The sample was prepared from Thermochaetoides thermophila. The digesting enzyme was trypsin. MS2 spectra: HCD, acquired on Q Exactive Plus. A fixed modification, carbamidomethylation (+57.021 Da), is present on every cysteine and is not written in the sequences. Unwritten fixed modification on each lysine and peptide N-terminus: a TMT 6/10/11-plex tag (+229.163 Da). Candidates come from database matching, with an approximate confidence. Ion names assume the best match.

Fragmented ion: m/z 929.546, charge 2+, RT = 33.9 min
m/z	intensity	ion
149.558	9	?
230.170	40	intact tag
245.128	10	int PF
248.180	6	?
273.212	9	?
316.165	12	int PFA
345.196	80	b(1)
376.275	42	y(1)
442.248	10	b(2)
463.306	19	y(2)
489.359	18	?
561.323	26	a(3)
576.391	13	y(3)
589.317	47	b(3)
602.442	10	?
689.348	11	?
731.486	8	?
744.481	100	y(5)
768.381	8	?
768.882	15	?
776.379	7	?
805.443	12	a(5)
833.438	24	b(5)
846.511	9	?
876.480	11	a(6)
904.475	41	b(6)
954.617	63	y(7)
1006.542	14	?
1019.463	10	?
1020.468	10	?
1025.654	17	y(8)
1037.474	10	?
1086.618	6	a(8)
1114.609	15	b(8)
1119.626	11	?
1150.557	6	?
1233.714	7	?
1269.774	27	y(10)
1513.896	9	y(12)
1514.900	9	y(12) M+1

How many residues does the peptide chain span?
Its length is 13 residues.

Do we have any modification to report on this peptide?
No, none.

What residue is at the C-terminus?
K = lysine.

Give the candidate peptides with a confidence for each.
DPFPFAPIPALSK [0.99]

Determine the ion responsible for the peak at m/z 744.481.
m/z 744.481 = y(5); the last 5 residues (PALSK), charge 1+.

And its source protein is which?
TRAM, LAG1 and CLN8 domain-containing protein (CTHT_0003270, G0RZK4, Chaetomium thermophilum), residues 3 to 15.

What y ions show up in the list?
y1, y2, y3, y5, y7, y8, y10 and y12.